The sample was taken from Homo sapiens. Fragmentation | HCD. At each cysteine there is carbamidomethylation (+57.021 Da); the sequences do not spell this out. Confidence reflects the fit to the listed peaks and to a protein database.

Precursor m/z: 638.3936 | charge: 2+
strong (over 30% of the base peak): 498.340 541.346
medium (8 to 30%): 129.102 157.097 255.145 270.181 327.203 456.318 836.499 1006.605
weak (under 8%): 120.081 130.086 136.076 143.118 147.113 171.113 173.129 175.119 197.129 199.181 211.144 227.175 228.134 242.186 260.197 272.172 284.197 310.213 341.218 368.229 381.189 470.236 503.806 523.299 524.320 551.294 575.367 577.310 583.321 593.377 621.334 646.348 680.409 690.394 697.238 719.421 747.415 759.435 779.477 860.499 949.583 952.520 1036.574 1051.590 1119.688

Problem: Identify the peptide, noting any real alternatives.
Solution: [+43.0058]-LIGLGVSHPVLK (0.99)

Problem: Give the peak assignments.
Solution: 129.102 a1 | 130.086 y1-NH3 | 147.113 y1 | 157.097 b1 | 228.134 int. GLG | 242.186 a2 | 260.197 y2 | 270.181 b2 | 284.197 int. IGL | 310.213 int. PVL | 327.203 b3 | 341.218 int. IGLG | 381.189 int. GVSH | 456.318 y4 | 503.806 y10++ | 593.377 y5 | 680.409 y6 | 779.477 y7 | 836.499 y8 | 949.583 y9 | 1006.605 y10 | 1119.688 y11

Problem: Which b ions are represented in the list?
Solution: b1, b2 and b3.

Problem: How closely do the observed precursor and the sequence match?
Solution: Expected m/z 638.3928; deviation +1.2 ppm.

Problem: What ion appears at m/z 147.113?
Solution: m/z 147.113 is labelled y1, which refers to the last residue (K), charge 1+.

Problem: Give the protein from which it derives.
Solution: Cytochrome b-c1 complex subunit 2, mitochondrial (UQCRC2, P22695), residues 220 to 231.